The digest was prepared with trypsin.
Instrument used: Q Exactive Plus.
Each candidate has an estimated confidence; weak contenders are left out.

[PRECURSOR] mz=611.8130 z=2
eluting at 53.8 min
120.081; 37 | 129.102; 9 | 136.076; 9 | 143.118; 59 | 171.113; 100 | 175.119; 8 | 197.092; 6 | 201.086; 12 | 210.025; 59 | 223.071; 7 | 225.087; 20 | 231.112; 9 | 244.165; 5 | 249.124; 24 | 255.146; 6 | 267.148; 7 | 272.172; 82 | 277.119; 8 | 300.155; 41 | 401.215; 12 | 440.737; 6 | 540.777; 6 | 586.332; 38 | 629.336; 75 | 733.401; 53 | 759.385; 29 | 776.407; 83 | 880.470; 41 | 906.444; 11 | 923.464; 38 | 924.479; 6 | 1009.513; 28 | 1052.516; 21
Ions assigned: 175.119 = y1, 272.172 = y2, 401.215 = y3, 629.336 = y5, 776.407 = y6, 1052.516 = y8, 171.113 = b2, 300.155 = b3, 255.146 = y2-NH3, 759.385 = y6-NH3, 906.444 = y7-NH3, 143.118 = a2, 201.086 = internal AE, 249.124 = internal EF-CO, 277.119 = internal EF, 120.081 = Imm-F
Call: VAEFFGK(+43.01)EPR (prob. 90%)
Molecular formula: C56H83N15O16 | Theoretical neutral mass: 1221.6142 Da | Intensity explained: 64% | Cleavages seen: 7 of 9 | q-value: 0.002 | Observed mass: 1221.611 Da